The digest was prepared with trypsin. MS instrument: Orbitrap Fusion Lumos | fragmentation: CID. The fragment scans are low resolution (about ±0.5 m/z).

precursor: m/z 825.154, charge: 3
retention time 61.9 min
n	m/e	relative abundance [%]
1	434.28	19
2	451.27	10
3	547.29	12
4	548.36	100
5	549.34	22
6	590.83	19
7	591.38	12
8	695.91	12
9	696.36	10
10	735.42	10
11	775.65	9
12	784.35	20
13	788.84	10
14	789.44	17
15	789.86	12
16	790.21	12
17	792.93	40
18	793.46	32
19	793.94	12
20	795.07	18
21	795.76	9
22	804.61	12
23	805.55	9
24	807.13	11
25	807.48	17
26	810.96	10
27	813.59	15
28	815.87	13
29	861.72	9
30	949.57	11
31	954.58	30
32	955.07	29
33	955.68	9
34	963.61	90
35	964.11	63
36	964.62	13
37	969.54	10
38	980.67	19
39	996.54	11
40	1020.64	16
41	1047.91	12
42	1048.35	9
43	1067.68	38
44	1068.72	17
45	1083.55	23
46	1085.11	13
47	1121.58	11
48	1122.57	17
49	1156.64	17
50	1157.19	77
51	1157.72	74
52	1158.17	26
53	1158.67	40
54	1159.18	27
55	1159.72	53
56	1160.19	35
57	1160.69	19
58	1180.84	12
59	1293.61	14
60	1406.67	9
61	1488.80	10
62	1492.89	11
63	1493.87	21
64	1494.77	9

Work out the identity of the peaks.
y1+ +K[+304.2071] = 451.27, y2+ +P = 548.36, y3+ +K[+304.2071] = 980.67, y4+ +S = 1067.68, y5+ +I = 1180.84, y7++ +PI = 695.91, y12++ = 964.11, y13++ +L = 1020.64, b1+ +[+304.2071]-E = 434.28, b2+ +L = 547.29, b4+ +TS = 735.42, b6+ +TC[+57.0215] = 996.54, b7+ +S = 1083.55, b9+ +PI = 1293.61, b10+ +I = 1406.67, b11+ +S = 1493.87, b12++ +K[+304.2071] = 963.61, b12-H2O++ = 954.58, b8++ or y5++ = 590.83, y2+ isotope = 549.34, y4+ isotope = 1068.72, b11+ isotope = 1494.77

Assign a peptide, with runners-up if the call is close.
[+304.2071]-ELTSTC[+57.0215]SPIISK[+304.2071]PK[+304.2071] (prob. 99%)